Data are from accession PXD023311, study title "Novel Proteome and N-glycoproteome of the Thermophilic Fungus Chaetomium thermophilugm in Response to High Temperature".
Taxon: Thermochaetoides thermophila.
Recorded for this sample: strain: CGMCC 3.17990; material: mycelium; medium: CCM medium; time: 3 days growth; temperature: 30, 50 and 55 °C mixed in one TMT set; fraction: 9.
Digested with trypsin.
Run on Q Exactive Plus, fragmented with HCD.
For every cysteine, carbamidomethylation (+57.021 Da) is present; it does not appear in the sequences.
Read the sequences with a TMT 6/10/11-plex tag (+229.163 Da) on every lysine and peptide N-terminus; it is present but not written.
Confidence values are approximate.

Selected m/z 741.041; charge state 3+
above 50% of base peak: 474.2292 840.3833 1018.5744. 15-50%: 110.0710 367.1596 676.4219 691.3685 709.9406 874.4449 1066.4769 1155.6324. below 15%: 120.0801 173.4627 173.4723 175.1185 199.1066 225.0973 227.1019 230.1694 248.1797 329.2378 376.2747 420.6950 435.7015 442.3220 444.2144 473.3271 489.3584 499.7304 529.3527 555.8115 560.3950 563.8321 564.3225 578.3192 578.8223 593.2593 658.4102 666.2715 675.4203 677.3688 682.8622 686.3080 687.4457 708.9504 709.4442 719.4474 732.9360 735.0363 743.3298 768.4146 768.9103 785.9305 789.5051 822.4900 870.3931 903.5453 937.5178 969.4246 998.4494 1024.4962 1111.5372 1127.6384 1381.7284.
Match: VLSFINDHPEPGPDPSDR - secure
Modified residues: only the fixed ones | Matched intensity: 66% | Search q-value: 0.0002 | Species: Chaetomium thermophilum | Measured neutral mass: 2220.101 Da | Order taken from the database: P13-D14, P15-D17
Fragment matches:
mz,ion
175.12,y1
474.23,y4
686.31,y6
743.33,y7
840.38,y8
420.70,y8(2+)
969.42,y9
1066.48,y10
329.24,b1
442.32,b2
529.35,b3
676.42,b4
789.51,b5
903.55,b6
1018.57,b7
1155.63,b8
578.32,b8(2+)
1381.73,b10
691.37,b10(2+)
874.44,b14(2+)
658.41,b4-18
1127.64,a8
735.04,p-18(3+)
199.11,internal PE-28
227.10,internal PE
367.16,internal PGPD
593.26,internal PEPGPD
110.07,Imm-H
120.08,Imm-F
230.17,cleaved tag
578.82,b8(2+)+i